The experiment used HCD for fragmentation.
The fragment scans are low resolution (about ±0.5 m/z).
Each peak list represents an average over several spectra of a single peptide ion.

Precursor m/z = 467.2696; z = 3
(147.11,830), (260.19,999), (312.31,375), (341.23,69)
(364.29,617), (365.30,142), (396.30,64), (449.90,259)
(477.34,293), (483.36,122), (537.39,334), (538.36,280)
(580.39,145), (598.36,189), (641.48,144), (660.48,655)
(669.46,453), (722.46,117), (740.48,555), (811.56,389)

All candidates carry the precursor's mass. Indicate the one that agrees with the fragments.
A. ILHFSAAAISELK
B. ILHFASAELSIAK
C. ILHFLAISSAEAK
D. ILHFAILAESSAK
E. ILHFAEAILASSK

Answer: A, ILHFSAAAISELK.

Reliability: 0.99
Assigned peaks:
ion	m/z
y1	147.11
y2	260.19
y6	660.48
b3	364.29
b5	598.36
b6	669.46
b7	740.48
b8	811.56
b5-H2O	580.39
b7-H2O	722.46
a4	483.36
a6	641.48
b3 isotope	365.30